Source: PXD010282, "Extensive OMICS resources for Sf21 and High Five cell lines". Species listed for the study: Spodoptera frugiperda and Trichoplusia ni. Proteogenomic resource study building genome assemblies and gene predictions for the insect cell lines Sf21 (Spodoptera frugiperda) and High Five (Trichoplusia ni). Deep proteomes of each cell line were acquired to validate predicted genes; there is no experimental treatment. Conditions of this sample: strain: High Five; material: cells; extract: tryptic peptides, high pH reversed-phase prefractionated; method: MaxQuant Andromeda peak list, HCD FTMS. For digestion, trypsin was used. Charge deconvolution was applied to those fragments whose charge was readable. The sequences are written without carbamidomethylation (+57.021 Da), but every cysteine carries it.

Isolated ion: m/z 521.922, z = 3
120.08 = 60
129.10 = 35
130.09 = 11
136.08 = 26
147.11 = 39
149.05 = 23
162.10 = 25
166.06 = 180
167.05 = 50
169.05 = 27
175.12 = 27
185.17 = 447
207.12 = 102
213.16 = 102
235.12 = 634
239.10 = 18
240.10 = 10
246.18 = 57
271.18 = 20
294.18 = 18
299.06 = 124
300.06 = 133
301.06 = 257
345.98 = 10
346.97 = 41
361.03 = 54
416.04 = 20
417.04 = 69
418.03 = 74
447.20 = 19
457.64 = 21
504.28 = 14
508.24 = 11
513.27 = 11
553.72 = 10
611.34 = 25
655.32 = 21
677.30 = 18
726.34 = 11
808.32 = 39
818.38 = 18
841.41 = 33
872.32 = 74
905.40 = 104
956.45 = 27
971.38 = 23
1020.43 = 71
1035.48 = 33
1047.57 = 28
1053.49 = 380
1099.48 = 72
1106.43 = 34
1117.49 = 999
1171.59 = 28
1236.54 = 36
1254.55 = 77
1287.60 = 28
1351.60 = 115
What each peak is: 147.11 (y1) | 246.18 (y2) | 508.24 (y4) | 655.32 (y5) | 818.38 (y6) | 905.40 (y7) | 1020.43 (y8) | 1117.49 (y9) | 1254.55 (y10) | 1351.60 (y11) | 213.16 (b2) | 129.10 (y1-H2O) | 130.09 (y1-NH3) | 841.41 (y7-CH4SO) | 1053.49 (y9-CH4SO) | 1099.48 (y9-H2O) | 1236.54 (y10-H2O) | 1287.60 (y11-CH4SO) | 185.17 (a2) | 207.12 (internal PH-CO) | 235.12 (internal PH) | 447.20 (internal PHPN[+0.9840]) | 120.08 (Imm-F) | 136.08 (Imm-Y)
Matches:
* LVPHPN[+0.9840]SYFM[+15.9949]DVK (secure)
Modifications: deamidation on N6 and oxidation on M10
Calculated monoisotopic mass: 1562.7439 Da
Source protein: 40S ribosomal protein S27 (LOC118278112, Q962Q3)
Residues: 24-36
Species: Spodoptera frugiperda
Stretches of unproven order: L1-V2, M10-D11